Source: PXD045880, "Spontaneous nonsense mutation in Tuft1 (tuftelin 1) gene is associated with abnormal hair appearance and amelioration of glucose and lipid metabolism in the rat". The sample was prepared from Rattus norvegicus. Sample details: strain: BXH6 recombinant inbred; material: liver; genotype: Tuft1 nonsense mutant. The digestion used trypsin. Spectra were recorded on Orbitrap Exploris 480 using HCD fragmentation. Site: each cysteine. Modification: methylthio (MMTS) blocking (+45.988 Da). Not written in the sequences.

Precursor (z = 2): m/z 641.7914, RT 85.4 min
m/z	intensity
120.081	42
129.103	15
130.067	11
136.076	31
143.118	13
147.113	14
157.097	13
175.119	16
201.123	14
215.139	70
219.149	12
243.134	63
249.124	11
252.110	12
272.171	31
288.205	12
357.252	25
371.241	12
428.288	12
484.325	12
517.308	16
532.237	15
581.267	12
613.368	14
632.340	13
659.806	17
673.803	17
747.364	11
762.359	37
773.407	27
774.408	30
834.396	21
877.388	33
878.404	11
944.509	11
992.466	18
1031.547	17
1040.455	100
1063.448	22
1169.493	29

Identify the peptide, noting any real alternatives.
  IEYDCELVPR (good)

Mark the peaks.
175.119 [y1], 272.171 [y2], 371.241 [y3], 484.325 [y4], 613.368 [y5], 762.359 [y6], 877.388 [y7], 1040.455 [y8], 1169.493 [y9], 243.134 [b2], 215.139 [a2], 136.076 [imm. Y]

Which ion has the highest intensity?
Peak at m/z 1040.455, assigned y8: the last 8 residues (YDCELVPR), charge 1+.

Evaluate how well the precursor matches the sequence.
That is an error of -4.0 ppm, since the calculated m/z is 641.7939.

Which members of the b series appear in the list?
b2.

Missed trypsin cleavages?
None.